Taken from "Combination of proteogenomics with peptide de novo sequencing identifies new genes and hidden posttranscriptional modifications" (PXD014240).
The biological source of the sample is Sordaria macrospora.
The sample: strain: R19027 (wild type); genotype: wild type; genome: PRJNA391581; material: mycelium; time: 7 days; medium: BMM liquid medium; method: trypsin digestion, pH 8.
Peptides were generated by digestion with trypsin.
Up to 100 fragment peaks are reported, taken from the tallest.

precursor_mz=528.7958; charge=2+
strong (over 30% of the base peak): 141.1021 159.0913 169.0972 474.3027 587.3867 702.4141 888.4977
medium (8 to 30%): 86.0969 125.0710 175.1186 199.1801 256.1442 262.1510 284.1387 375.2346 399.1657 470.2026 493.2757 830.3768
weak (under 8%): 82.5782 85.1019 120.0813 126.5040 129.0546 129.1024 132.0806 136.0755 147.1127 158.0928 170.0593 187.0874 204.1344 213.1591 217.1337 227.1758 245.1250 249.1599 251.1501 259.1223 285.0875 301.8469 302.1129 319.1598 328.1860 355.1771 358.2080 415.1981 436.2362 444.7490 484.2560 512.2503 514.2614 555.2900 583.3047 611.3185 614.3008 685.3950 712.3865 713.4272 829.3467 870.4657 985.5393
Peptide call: APWDIVISR
P(correct): 0.99
Modifications: none; Mass error: +0.6 ppm; Bonds covered: 8 of 8; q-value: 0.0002; From protein: Eukaryotic translation initiation factor 3 subunit D (SMACR_00329, A0A8S9A703); Species: Sordaria macrospora; Observed mass: 1055.577 Da; Termini: one end was not made by the enzyme
Peak assignments: 175.1186 y1 | 262.1510 y2 | 375.2346 y3 | 474.3027 y4 | 587.3867 y5 | 702.4141 y6 | 888.4977 y7 | 444.7490 y7^2 | 985.5393 y8 | 493.2757 y8^2 | 169.0972 b2 | 355.1771 b3 | 470.2026 b4 | 158.0928 y1-NH3 | 245.1250 y2-NH3 | 358.2080 y3-NH3 | 436.2362 y7-NH3^2 | 141.1021 a2 | 213.1591 internal-IV | 256.1442 internal-PW-CO | 284.1387 internal-PW | 302.1129 internal-WD | 328.1860 internal-DIV | 399.1657 internal-PWD | 415.1981 internal-WDI | 512.2503 internal-PWDI | 514.2614 internal-WDIV | 611.3185 internal-PWDIV | 86.0969 Imm-L/I | 159.0913 Imm-W